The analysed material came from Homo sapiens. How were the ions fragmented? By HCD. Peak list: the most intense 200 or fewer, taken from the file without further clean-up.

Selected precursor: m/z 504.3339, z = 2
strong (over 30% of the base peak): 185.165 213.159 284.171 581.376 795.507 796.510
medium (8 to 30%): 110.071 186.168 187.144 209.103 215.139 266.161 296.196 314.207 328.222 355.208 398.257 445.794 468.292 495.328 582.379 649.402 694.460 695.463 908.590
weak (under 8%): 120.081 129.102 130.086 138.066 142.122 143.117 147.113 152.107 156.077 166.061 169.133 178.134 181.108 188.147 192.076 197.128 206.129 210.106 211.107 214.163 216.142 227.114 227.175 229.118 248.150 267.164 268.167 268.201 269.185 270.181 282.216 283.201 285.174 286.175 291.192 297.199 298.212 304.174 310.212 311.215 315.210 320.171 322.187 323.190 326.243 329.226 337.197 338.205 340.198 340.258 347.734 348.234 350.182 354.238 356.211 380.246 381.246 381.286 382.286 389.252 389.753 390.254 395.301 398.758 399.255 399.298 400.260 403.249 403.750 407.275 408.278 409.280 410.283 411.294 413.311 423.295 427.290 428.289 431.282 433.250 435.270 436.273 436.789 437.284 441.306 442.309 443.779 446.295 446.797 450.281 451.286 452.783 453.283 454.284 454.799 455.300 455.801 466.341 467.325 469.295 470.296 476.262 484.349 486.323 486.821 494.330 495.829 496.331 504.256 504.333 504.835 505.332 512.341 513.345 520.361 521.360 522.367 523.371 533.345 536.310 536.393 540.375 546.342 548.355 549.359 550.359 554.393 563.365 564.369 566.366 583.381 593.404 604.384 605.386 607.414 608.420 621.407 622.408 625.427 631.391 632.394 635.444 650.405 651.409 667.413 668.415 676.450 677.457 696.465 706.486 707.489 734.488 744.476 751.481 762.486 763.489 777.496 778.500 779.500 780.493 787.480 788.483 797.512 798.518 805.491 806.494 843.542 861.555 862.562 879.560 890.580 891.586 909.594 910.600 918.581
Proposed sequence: VLTILLAHK (prob. 0.99)
Modifications: none
Chemical formula: C48H86N12O11
Mass error: -0.6 ppm
Cleavages seen: 8 of 8
Protein's organism: Homo sapiens
Neutral mass: 1006.653 Da
Residues whose order the peaks leave open: none
Labelled peaks: 110.071 -> immonium H | 129.102 -> y(1)-H2O | 130.086 -> y(1)-NH3 | 147.113 -> y(1) | 181.108 -> AH-CO internal | 185.165 -> a(2) | 186.168 -> a(2) iso1 | 187.144 -> LT-CO internal | 188.147 -> LT-CO internal iso1 | 197.128 -> LT-H2O internal | 209.103 -> AH internal | 210.106 -> AH internal iso1 | 213.159 -> b(2) | 214.163 -> b(2) iso1 | 215.139 -> LT internal | 216.142 -> LT internal iso1 | 227.175 -> IL internal | 266.161 -> y(2)-H2O | 267.164 -> y(2)-H2O iso1 | 268.167 -> y(2)-H2O iso2 | 284.171 -> y(2) | 285.174 -> y(2) iso1 | 286.175 -> y(2) iso2 | 291.192 -> y(5) 2+ | 296.196 -> b(3)-H2O | 297.199 -> b(3)-H2O iso1 | 298.212 -> LLA internal | 310.212 -> LTI-H2O internal | 311.215 -> LTI-H2O internal iso1 | 314.207 -> b(3) | 315.210 -> b(3) iso1 | 322.187 -> LAH internal | 323.190 -> LAH internal iso1 | 328.222 -> LTI internal | 329.226 -> LTI internal iso1 | 337.197 -> y(3)-H2O | 340.258 -> ILL internal | 347.734 -> y(6) 2+ | 348.234 -> y(6) 2+ iso1 | 355.208 -> y(3) | 356.211 -> y(3) iso1 | 389.252 -> y(7)-H2O 2+ | 389.753 -> y(7)-H2O 2+ iso1 | 390.254 -> y(7)-H2O 2+ iso2 | 398.257 -> y(7) 2+ | 398.758 -> y(7) 2+ iso1 | 399.298 -> a(4) | 409.280 -> b(4)-H2O | 410.283 -> b(4)-H2O iso1 | 411.294 -> ILLA internal | 427.290 -> b(4) | 431.282 -> b(8) 2+ | 435.270 -> LLAH internal | 436.273 -> LLAH internal iso1 | 441.306 -> LTIL internal | 442.309 -> LTIL internal iso1 | 445.794 -> y(8)-H2O 2+ | 446.295 -> y(8)-H2O 2+ iso1 | 446.797 -> y(8)-H2O 2+ iso2 | 450.281 -> y(4)-H2O | 451.286 -> y(4)-H2O iso1 | 454.799 -> y(8) 2+ | 455.300 -> y(8) 2+ iso1 | 455.801 -> y(8) 2+ iso2 | 468.292 -> y(4) | 469.295 -> y(4) iso1 | 470.296 -> y(4) iso2 | 495.328 -> precursor-H2O 2+ | 495.829 -> precursor-H2O 2+ iso1 | 496.331 -> precursor-H2O 2+ iso2 | 504.333 -> precursor 2+ | 504.835 -> precursor 2+ iso1 | 505.332 -> precursor 2+ iso2 | 522.367 -> b(5)-H2O | 523.371 -> b(5)-H2O iso1 | 540.375 -> b(5) | 581.376 -> y(5) | 582.379 -> y(5) iso1 | 583.381 -> y(5) iso2 | 635.444 -> b(6)-H2O | 694.460 -> y(6) | 695.463 -> y(6) iso1 | 696.465 -> y(6) iso2 | 706.486 -> b(7)-H2O | 707.489 -> b(7)-H2O iso1 | 777.496 -> y(7)-H2O | 778.500 -> y(7)-H2O iso1 | 779.500 -> y(7)-H2O iso2 | 795.507 -> y(7) | 796.510 -> y(7) iso1 | 797.512 -> y(7) iso2 | 798.518 -> y(7) iso3 | 843.542 -> b(8)-H2O | 861.555 -> b(8) | 862.562 -> b(8) iso1 | 890.580 -> y(8)-H2O | 891.586 -> y(8)-H2O iso1 | 908.590 -> y(8) | 909.594 -> y(8) iso1 | 910.600 -> y(8) iso2